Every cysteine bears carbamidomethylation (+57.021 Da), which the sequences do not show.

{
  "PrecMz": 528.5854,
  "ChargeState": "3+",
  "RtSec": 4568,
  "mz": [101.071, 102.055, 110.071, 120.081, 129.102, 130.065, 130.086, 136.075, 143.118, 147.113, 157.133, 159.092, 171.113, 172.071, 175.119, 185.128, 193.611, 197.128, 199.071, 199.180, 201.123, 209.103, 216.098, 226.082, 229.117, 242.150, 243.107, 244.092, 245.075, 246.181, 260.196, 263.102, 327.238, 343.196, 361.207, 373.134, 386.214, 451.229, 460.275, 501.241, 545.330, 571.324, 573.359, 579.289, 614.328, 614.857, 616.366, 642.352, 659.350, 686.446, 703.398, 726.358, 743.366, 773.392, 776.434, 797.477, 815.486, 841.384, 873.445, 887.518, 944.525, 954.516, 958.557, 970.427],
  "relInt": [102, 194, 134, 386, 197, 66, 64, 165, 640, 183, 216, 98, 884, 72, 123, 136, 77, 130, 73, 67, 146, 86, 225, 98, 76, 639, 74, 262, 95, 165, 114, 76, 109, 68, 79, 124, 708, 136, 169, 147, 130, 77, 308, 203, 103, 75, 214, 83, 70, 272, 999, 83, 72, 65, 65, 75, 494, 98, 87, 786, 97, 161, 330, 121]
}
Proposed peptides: {"HAELQFDELDPGGR": 0.99}
Mods: none
Calculated monoisotopic mass: 1582.7376 Da
Backbone bonds with an ion: 9 of 13
Precursor neutral mass: 1582.734 Da
Residues whose order the peaks leave open: H1-A2, E3-L4, P11-G13
Marked peaks:
175.12	y1 +R
386.21	y4 +PGG
193.61	y4 2+
501.24	y5 +D
614.33	y6 +L
743.37	y7 +E
209.10	b2 +HA
451.23	b4 +EL
579.29	b5 +Q
726.36	b6 +F
841.38	b7 +D
970.43	b8 +E
101.07	imm Q
102.06	imm E
110.07	imm H
120.08	imm F
Looks chimeric with: VAALSAAIDVK [z=2] - y1 147.11, b2 171.11, b3 242.15, y2 246.18, y3 361.21, y5 545.33, y6 616.37, y7 703.40, y9 887.52, y10 958.56

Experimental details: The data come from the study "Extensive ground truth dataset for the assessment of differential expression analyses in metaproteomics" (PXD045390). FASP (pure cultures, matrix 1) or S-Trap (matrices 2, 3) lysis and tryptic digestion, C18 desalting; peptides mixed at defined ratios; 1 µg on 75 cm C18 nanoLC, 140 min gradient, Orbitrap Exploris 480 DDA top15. The digestion used trypsin. Instrument: Orbitrap Exploris 480; fragmentation: HCD.